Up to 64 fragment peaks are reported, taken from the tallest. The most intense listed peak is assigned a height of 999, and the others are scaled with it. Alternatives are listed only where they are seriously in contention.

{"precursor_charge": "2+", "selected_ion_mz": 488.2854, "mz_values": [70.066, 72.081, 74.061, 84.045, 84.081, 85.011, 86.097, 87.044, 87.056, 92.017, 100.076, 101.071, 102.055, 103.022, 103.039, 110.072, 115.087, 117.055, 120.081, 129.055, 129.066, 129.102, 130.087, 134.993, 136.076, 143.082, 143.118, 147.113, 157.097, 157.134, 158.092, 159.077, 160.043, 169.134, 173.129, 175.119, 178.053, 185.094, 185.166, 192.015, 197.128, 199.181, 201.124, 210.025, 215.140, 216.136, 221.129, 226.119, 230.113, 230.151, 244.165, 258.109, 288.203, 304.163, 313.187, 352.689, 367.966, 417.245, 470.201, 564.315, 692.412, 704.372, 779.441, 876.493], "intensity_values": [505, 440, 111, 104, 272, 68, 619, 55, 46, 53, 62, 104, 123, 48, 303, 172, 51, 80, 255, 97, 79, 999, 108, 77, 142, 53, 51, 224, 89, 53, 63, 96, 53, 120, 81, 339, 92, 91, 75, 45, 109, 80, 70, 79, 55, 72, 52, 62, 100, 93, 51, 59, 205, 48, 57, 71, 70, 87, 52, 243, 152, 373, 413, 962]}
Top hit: VPSKFELR
Match confidence: firm
PTMs: none | Error: +1.4 ppm | Explained intensity: 53% | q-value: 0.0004 | Protein match: T-complex protein 1 subunit theta (CCT8, P47079) | Protein positions: 323-330 | Stretches of unproven order: none
Annotation:
- 175.119: y1
- 288.203: y2
- 417.245: y3
- 564.315: y4
- 692.412: y5
- 779.441: y6
- 876.493: y7
- 197.128: b2
- 158.092: y1-NH3
- 169.134: a2
- 157.097: internal PS-CO
- 185.094: internal PS
- 216.136: internal SK
- 313.187: internal PSK
- 70.066: imm. P
- 72.081: imm. V
- 84.045: imm. E-H2O
- 84.081: imm. K-NH3
- 86.097: imm. L/I
- 102.055: imm. E
- 120.081: imm. F

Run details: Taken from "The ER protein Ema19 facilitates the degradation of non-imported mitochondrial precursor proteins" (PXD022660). The study's record names Chlamydomonas reinhardtii and Saccharomyces cerevisiae. Recorded for this sample: material: cell lysate; medium: full medium with 2% glucose; extract: GFP-Trap co-immunoprecipitation, on-bead tryptic digest. The digest was prepared with trypsin. MS used: Q Exactive HF. Fragments with a clear isotope pattern were recalculated as singly charged ions.